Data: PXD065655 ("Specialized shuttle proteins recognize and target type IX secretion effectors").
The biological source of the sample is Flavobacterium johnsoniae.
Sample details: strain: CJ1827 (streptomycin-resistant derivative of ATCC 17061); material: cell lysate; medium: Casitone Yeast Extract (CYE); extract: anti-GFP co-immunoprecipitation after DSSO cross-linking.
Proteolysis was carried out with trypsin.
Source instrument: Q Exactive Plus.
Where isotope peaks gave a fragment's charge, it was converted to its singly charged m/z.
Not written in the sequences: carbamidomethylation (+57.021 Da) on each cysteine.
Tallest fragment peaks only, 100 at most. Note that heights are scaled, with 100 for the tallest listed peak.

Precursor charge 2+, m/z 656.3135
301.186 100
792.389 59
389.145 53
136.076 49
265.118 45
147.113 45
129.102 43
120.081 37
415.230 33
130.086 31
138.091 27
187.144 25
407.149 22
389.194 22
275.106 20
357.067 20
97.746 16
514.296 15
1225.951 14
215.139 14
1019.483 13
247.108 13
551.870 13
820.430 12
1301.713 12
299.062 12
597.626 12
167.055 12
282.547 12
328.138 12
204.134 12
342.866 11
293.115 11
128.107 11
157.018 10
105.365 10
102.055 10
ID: EYNIDYVNPGK
Est. probability: 0.99
Competing matches: -
Modifications: none | Precursor mass error: -1.4 ppm | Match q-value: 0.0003
Peak assignments:
147.113	y1
204.134	y2
301.186	y3
415.230	y4
514.296	y5
792.389	y7
293.115	b2
129.102	y1-H2O
130.086	y1-NH3
275.106	b2-H2O
389.145	b3-H2O
102.055	a1
265.118	a2
136.076	imm. Y